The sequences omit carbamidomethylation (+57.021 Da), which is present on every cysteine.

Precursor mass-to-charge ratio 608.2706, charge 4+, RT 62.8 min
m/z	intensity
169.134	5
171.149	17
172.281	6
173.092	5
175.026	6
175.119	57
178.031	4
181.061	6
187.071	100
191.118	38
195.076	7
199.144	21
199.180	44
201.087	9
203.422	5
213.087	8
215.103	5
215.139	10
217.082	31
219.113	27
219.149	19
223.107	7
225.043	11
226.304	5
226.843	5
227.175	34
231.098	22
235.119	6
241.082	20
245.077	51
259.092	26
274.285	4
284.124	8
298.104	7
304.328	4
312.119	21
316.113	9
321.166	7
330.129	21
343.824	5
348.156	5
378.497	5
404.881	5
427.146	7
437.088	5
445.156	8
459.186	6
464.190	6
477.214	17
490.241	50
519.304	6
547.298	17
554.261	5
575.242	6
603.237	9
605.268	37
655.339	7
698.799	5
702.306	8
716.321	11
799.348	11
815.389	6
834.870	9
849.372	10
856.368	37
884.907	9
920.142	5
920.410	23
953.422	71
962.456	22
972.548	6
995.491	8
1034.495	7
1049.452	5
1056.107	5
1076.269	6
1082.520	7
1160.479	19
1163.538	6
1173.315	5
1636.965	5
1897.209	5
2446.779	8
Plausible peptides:
  ADEEAFVSDRDELPGGHDWER [confident]
Error: +0.5 ppm
Explained intensity: 39%
Cleavages seen: 10 of 20
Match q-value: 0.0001
Peak annotations: y1 = 175.119 | b2 = 187.071 | b3-H2O = 298.104 | int(EEA-H2O) = 312.119 | b3 = 316.113 | int(EEA) = 330.129 | int(EAF) = 348.156 | b4-H2O = 427.146 | b4 = 445.156 | int(PGGHD) = 464.190 | y8++ = 477.214 | y3 = 490.241 | y4 = 605.268 | y6 = 799.348 | y14++ = 834.870 | y7 = 856.368 | y8 = 953.422

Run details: The proteins underwent trypsin digestion. Mass spectrometer: Q Exactive.